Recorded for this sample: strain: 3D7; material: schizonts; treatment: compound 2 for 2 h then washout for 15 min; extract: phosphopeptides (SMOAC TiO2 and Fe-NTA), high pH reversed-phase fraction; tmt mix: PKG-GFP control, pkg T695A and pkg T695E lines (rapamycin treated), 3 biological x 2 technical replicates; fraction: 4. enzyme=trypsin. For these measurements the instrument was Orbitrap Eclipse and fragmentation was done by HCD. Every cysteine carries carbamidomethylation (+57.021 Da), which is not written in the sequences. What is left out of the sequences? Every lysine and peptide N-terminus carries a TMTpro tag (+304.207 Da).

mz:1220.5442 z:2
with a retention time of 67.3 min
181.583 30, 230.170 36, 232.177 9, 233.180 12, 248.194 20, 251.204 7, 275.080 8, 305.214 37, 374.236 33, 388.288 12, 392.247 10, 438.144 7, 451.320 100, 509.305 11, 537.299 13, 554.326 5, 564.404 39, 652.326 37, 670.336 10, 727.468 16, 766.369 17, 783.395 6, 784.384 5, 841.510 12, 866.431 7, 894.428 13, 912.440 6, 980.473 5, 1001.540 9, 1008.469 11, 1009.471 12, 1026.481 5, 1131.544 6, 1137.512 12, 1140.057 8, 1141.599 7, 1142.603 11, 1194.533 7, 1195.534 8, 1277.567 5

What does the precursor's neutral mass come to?
By the relation M = (m/z − 1.00728) × 2, M is 2439.074 Da.

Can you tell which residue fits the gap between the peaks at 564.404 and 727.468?
The spacing comes out at 163.064. That corresponds to tyrosine (Y), residue mass 163.063.

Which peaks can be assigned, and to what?
y1 +K (451.320), y2 +I (564.404), y3 +Y (727.468), y4 +N (841.510), y5 +C (1001.540), y6-NH3 (1131.544), y7-CH4SO (1141.599), b2-H3PO4 (537.299), b3-H3PO4 (652.326), b4-H3PO4 (766.369), b5-H3PO4 (894.428), b6-H3PO4 (1008.469), b7-H3PO4 (1137.512), b8-H3PO4 (1194.533), internal-CN (275.080), internal-CNY (438.144), whole tag (305.214), b6-H3PO4 isotope (1009.471), b8-H3PO4 isotope (1195.534)

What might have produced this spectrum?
{"S[Phospho]YDNQNEGM[Oxidation]CNYIK": "almost certain, 99%"}

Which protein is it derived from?
Uncharacterized protein (PF3D7_0724700, C0H4P2), residues 641 to 654.

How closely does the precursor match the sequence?
The deviation from the calculated m/z of 1220.5439 is +0.2 ppm.